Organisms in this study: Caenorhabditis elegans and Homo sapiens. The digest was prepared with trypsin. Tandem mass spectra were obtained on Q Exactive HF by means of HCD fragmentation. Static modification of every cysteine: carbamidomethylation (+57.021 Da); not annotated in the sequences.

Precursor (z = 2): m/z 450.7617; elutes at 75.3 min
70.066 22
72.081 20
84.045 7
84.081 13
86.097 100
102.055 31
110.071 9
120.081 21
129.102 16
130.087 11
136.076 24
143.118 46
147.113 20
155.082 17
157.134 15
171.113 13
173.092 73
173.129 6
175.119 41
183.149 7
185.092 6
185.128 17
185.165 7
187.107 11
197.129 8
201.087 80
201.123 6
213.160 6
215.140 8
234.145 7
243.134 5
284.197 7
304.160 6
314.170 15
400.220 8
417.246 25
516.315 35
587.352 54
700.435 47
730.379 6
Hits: {"AELAVLER": 0.99}
Mods: none; Elemental formula: C39H69N11O13; Calculated monoisotopic mass: 899.5076 Da; Precursor error: +1.3 ppm; Matched intensity: 76%; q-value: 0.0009; Source protein: N-terminal acetyltransferase B complex subunit NAA25 homolog (cra-1, Q21986); Location: 4-11; Organism: Caenorhabditis elegans; Observed mass: 899.509 Da
Peak labels: {"72.081": "immonium V", "84.045": "immonium E-H2O", "86.097": "immonium L/I", "102.055": "immonium E", "143.118": "AV-CO internal", "157.134": "LA-CO internal", "171.113": "AV internal", "173.092": "a2", "175.119": "y1", "185.128": "LA internal", "185.165": "VL-CO internal", "201.087": "b2", "213.160": "VL internal", "215.140": "EL-CO internal", "243.134": "EL internal", "284.197": "LAV internal", "304.160": "y2", "314.170": "b3", "400.220": "y3-NH3", "417.246": "y3", "516.315": "y4", "587.352": "y5", "700.435": "y6"}